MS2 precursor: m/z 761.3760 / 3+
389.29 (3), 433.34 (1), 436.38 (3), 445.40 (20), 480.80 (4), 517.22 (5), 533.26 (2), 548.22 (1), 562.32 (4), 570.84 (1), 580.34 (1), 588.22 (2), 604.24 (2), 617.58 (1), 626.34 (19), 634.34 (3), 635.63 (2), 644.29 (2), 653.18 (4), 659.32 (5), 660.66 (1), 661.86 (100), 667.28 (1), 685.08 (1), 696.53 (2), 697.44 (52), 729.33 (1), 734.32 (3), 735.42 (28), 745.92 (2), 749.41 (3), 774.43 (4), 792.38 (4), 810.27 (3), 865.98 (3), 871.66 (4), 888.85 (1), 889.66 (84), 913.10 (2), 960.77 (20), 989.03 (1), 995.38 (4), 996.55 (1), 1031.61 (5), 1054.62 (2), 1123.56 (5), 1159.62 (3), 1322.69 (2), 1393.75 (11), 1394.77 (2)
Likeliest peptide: [TMT6plex]-GGEMMPYQQAAPGTTSSALR (confidence 99%)
Mods: a TMT 6/10/11-plex tag on the N-terminus | Precursor error: +1.2 ppm | Bonds covered: 8 of 19 | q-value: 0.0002 | Source protein: V-type proton ATPase subunit a (PAPYR_10425, A0ABQ8U8U1) | Protein positions: 164-183 | Protein's organism: Paratrimastix pyriformis | Stretches of unproven order: G1-Y7, G13-T14, S16-R20
What each peak is: 533.26 = y5, 634.34 = y6, 792.38 = y8, 889.66 = y9, 480.80 = y10++, 1031.61 = y11, 1159.62 = y12, 995.38 = b7, 1123.56 = b8, 626.34 = b9++, 1322.69 = b10, 661.86 = b10++, 1393.75 = b11, 697.44 = b11++, 745.92 = b12++, 871.66 = y9-H2O, 445.40 = a3 or y9++, 735.42 = y7 or b5, 960.77 = y10 or y18-H2O++, 996.55 = b7 isotope, 1394.77 = b11 isotope

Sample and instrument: organism=Paratrimastix pyriformis. Recorded for this sample: material: cells; tmt channels: differential centrifugation subcellular fractions (LOPIT). Proteolytic enzyme: trypsin. Fragmentation: CID; instrument: Orbitrap Fusion. Fragment tolerance: 0.5 m/z.